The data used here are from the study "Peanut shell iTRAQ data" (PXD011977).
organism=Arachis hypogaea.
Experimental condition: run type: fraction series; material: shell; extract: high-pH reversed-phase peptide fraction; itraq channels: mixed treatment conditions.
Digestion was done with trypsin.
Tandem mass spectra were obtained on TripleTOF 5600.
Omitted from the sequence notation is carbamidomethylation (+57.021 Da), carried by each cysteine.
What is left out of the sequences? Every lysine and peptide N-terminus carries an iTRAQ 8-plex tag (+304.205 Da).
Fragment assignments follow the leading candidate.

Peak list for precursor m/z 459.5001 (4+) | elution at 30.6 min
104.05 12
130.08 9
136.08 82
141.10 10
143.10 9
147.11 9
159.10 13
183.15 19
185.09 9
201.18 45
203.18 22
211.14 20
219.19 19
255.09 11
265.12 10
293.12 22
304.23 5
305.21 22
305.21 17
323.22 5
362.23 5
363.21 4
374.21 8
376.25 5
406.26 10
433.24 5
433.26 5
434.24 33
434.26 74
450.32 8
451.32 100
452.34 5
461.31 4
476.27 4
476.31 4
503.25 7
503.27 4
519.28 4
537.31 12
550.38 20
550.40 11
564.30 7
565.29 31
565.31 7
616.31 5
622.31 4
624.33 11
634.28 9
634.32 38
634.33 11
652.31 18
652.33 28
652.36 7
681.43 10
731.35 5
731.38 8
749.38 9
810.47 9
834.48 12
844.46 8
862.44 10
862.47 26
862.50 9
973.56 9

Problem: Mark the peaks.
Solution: 104.05 [M immonium], 136.08 [Y immonium], 185.09 [int. SP], 211.14 [int. PL], 305.21 [cleaved tag], 406.26 [a1], 434.26 [b1], 451.32 [y1], 503.25 [int. PLYE], 537.31 [a2], 550.38 [y2], 565.29 [b2], 624.33 [a3], 634.32 [b3-H2O], 652.33 [b3], 681.43 [y3], 731.38 [b4-H2O], 749.38 [b4], 810.47 [y4], 844.46 [b5-H2O], 862.47 [b5]

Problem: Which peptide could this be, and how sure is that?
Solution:
#1 EMSPLYEMVK, 99%

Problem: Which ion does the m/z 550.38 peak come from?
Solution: Ion: y2. m/z: 550.38. Corresponds to the last 2 residues (VK), charge 1+.